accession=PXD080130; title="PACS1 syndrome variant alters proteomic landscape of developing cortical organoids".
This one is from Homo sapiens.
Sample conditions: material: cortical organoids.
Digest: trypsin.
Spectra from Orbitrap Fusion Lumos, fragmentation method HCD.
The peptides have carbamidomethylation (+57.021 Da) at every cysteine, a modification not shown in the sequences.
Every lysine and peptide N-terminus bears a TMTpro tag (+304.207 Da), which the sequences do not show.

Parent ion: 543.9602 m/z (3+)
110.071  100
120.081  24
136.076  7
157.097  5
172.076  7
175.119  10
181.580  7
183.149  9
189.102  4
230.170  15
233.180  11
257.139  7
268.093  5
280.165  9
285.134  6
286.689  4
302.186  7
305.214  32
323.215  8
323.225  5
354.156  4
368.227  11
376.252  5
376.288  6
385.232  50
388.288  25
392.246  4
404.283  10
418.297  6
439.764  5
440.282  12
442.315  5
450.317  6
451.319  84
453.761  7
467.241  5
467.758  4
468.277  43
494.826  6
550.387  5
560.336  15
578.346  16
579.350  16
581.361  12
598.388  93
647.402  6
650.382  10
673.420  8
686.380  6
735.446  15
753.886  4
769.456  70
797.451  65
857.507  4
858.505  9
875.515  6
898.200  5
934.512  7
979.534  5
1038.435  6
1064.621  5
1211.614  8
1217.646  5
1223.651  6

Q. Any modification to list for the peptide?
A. Yes, record phosphorylation on S3.

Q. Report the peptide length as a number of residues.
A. It contains 7 residues.

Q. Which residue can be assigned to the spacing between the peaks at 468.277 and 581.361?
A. A gap of 113.084 fits leucine or isoleucine (L/I), residue mass 113.084.

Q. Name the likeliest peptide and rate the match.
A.
- YLS(ph)FHFK | very strong

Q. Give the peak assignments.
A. 110.071 is immonium H; 120.081 is immonium F; 136.076 is immonium Y; 257.139 is internal FH-CO; 285.134 is internal FH; 305.214 is cleaved tag; 368.227 is y3²⁺; 440.282 is a1; 451.319 is y1; 467.758 is b5-H3PO4²⁺; 468.277 is b1; 581.361 is b2; 598.388 is y2; 650.382 is b3-H3PO4; 735.446 is y3; 797.451 is b4-H3PO4; 934.512 is b5-H3PO4; 1064.621 is y6-H3PO4

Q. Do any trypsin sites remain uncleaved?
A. Missed sites: 0.